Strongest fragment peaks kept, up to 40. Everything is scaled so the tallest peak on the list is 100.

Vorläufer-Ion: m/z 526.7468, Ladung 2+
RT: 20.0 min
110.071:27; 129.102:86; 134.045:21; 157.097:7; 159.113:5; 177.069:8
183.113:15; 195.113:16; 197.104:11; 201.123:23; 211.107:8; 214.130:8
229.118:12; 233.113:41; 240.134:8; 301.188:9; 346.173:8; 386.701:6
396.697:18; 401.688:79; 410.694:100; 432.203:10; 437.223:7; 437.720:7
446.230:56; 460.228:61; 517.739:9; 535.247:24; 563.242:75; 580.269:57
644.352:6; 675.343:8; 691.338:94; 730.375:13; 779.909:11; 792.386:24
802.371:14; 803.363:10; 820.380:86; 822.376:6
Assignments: y1 = 134.05 | y2 = 233.11 | b2 = 214.13 | b4 = 432.20 | b5 = 563.24 | b6 = 691.34 | b6^2 = 346.17 | b7 = 820.38 | b7^2 = 410.69 | b8^2 = 460.23 | b2-17 = 197.10 | b7-18 = 802.37 | b7-18^2 = 401.69 | a5 = 535.25 | a7 = 792.39 | precursor-18^2 = 517.74 | internal EV-28 = 201.12 | internal EV-18 = 211.11 | internal EV = 229.12
Ranked matches:
- GRMSMKEVD (0.99)
PTMs: none
Explained intensity: 65%
Backbone bonds with an ion: 6 of 8
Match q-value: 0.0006
Measured neutral mass: 1051.479 Da
Stretches of unproven order: G1-R2, M3-S4

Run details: The study's record names Escherichia coli and Homo sapiens. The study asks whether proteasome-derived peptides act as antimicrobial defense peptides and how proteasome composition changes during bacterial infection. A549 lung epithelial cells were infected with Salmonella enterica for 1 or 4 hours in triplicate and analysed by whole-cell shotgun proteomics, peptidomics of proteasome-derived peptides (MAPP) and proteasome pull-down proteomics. Sample details: strain: A549; material: cells. Undigested sample; no protease applied. Fragmentation by HCD; spectra measured on Orbitrap Exploris 480.